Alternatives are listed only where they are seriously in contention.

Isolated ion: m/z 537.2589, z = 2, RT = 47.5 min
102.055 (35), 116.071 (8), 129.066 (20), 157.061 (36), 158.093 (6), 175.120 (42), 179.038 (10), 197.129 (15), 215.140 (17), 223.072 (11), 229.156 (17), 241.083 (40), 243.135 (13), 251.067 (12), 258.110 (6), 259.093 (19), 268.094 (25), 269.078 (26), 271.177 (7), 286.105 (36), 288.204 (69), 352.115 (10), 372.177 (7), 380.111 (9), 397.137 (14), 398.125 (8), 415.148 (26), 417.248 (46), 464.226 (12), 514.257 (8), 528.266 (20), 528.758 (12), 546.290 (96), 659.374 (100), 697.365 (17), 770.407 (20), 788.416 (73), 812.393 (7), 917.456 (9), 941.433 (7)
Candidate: (+27.99)-QEELEEIR
Confidence in the match: likely
Other candidates: none close
Precursor neutral mass: 1072.503 Da
Interpreted peaks:
- 175.120: y1
- 288.204: y2
- 417.248: y3
- 546.290: y4
- 659.374: y5
- 788.416: y6
- 917.456: y7
- 157.061: b1
- 286.105: b2
- 415.148: b3
- 158.093: y1-NH3
- 271.177: y2-NH3
- 770.407: y6-H2O
- 268.094: b2-H2O
- 269.078: b2-NH3
- 397.137: b3-H2O
- 398.125: b3-NH3
- 129.066: a1
- 258.110: a2
- 215.140: int EL-CO
- 241.083: int EE-H2O
- 243.135: int EL
- 259.093: int EE
- 372.177: int EEL
- 102.055: imm(E)

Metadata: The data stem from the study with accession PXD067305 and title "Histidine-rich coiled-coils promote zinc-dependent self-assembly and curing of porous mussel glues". Material from Mytilus edulis was analysed. The study examines a histidine-rich mussel foot protein (mefp-12) and its role in zinc-dependent assembly and curing of mussel adhesive plaques. Gel bands of mussel glue proteins were analysed by proteomics to identify proteins. The enzyme used for digestion was trypsin. Acquisition instrument: Orbitrap Fusion.